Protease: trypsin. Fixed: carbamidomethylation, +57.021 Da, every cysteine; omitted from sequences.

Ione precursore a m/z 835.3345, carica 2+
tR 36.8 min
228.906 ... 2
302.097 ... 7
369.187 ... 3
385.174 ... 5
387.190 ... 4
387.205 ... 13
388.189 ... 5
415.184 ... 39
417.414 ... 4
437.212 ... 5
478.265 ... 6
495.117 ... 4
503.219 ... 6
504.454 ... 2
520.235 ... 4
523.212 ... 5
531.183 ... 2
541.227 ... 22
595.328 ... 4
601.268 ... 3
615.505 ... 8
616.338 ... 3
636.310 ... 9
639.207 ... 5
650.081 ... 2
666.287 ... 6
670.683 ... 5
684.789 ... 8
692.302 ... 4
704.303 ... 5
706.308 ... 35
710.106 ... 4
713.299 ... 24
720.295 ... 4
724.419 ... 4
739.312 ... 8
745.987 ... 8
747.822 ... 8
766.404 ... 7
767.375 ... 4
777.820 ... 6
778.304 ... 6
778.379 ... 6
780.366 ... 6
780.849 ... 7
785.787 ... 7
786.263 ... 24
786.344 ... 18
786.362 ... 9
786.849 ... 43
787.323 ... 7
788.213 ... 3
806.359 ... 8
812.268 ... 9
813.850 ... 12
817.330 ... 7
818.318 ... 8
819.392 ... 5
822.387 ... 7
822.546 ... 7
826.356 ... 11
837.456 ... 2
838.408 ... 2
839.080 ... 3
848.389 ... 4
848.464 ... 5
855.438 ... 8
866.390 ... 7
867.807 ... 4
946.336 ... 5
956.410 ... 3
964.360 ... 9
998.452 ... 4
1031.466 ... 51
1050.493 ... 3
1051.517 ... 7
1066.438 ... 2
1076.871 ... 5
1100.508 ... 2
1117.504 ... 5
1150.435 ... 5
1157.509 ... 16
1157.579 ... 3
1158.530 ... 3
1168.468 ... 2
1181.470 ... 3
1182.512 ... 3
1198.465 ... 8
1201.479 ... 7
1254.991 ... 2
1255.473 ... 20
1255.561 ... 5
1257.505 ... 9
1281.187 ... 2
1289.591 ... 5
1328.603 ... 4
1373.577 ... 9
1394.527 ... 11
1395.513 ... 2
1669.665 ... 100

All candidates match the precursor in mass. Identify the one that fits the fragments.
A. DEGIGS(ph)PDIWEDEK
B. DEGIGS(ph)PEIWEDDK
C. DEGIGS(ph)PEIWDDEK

Option A, DEGIGS(ph)PDIWEDEK.

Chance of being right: 99%
Fragment matches:
prec 1669.665
y8 1031.466
b4 415.184
y5 706.308
y12 2+ 713.299
b6-H3PO4 541.227
y10 1255.473
prec-H3PO4 2+ 786.344
y10-H3PO4 1157.509
b12 1394.527
b9 964.360
y11 2+ 684.789
y9 1198.465
b9-H3PO4 866.390
b3 302.097
y13 2+ 777.820
b6 639.207
y6 819.392
y12-H2O 2+ 704.303
b10 1150.435
a4 387.190
y4 520.235
y9-H3PO4 1100.508